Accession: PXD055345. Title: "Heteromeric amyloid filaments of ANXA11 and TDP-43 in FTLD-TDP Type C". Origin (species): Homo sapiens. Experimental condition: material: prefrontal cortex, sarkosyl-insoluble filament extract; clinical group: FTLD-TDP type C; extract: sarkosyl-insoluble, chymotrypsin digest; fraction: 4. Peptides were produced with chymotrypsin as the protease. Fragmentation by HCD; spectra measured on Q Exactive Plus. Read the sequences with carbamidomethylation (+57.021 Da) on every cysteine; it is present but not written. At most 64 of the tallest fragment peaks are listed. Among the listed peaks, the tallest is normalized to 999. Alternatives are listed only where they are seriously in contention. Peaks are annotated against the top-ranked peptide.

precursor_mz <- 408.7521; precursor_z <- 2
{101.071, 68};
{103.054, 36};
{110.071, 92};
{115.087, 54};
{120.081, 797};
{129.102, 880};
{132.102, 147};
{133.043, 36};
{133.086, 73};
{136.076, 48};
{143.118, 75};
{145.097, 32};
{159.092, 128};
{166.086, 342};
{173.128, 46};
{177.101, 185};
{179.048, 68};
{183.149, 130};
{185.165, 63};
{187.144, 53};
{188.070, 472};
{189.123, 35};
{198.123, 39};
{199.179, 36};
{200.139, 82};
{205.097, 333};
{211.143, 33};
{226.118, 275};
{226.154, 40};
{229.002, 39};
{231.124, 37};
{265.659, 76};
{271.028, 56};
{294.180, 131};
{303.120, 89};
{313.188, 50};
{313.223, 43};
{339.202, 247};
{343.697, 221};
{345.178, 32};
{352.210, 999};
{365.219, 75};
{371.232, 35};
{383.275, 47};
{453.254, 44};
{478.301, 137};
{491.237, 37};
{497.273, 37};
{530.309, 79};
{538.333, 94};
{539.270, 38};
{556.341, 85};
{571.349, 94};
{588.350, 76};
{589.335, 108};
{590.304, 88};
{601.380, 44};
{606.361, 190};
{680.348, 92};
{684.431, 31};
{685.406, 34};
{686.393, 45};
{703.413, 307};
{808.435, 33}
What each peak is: 166.086 = y1, 294.180 = y2, 365.219 = y3, 478.301 = y4, 606.361 = y5, 703.413 = y6, 352.210 = y6(2+), 211.143 = b2, 339.202 = b3, 589.335 = y5-NH3, 343.697 = y6-NH3(2+), 183.149 = a2, 198.123 = internal PQ-CO, 200.139 = internal AK, 226.118 = internal PQ, 313.188 = internal QLA, 313.223 = internal LAK, 538.333 = internal PQLAK, 101.071 = Imm-Q, 120.081 = Imm-F
Assignment: IPQLAKF
Est. probability: 99%
Formula: C40H65N9O9
Calculated mass: 815.4905 Da
Share of listed intensity explained: 51%
Bond coverage: 6 of 6
Source protein: Glutaminase kidney isoform, mitochondrial (GLS, O94925)
Position in protein: 250-256
Protein's organism: Homo sapiens
Observed mass: 815.490 Da